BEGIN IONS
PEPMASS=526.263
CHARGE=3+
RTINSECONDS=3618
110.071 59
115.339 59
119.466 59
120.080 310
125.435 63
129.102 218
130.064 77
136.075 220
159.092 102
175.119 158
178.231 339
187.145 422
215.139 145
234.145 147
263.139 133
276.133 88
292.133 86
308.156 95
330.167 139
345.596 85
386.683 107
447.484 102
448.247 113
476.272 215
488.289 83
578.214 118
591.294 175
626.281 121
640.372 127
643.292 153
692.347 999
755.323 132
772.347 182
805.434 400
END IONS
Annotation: 234.145: y2+; 476.272: y4+; 591.294: y5+; 692.347: y6+; 805.434: y7+; 215.139: b2+; 330.167: b3+; 772.347: b7+; 129.102: y1-H2O+; 626.281: b6-NH3+; 755.323: b7-NH3+; 187.145: a2+
Leading candidate: TLDANQEITDLESK
Assignment confidence: high, 99%
Modified residues: none | Elemental formula: C65H109N17O28 | Matched intensity: 55% | Cleavages seen: 7 of 13 | Observed mass: 1575.767 Da

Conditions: The sample was digested using trypsin. The instrument was Orbitrap Fusion Lumos, and the fragmentation method was HCD.